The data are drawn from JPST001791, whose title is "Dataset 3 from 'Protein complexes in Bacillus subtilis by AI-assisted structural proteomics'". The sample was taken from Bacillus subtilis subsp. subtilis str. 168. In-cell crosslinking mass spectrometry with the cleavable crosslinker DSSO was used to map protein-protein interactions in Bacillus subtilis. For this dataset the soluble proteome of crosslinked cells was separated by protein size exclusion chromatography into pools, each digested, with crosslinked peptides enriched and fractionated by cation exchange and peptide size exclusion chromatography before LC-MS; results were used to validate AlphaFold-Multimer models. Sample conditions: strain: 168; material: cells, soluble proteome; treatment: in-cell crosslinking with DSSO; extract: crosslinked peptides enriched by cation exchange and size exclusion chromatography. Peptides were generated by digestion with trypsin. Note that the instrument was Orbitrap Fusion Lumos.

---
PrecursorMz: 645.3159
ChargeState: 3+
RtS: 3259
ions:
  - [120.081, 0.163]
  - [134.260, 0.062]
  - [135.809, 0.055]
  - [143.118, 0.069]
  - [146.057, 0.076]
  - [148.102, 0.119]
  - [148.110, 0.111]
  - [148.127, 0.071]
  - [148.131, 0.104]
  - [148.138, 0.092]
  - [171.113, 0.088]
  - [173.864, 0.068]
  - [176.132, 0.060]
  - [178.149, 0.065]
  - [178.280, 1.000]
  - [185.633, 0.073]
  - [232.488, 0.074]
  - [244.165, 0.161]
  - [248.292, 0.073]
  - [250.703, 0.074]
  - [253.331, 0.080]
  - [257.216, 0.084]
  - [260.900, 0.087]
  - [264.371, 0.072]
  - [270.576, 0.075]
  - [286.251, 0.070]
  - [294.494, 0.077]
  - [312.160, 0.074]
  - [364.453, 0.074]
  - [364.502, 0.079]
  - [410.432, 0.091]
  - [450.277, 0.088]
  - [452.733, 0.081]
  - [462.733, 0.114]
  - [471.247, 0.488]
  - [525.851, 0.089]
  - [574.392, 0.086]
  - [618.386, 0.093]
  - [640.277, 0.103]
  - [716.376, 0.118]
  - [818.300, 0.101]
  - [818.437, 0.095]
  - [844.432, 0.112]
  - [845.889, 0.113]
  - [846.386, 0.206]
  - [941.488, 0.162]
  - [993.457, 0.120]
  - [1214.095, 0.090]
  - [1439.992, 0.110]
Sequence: AVKEDTSDFPQNMLNPK
Estimated confidence: probable
PTMs: none
Molecular formula: C83H132N22O29S
Monoisotopic mass: 1932.9251 Da
Matched intensity: 33%
Bonds covered: 6 of 16
Source protein: Chromosomal replication initiator protein DnaA (dnaA, P05648)
Order not shown by the fragments: A1-V2, K3-D8, N12-N15, P16-K17
Identified fragments:
y2	244.17
y6	716.38
y7	844.43
y8	941.49
y8++	471.25
b2	171.11
b8	846.39
b9	993.46
b15++	845.89
y8-NH3++	462.73
a2	143.12
imm(F)	120.08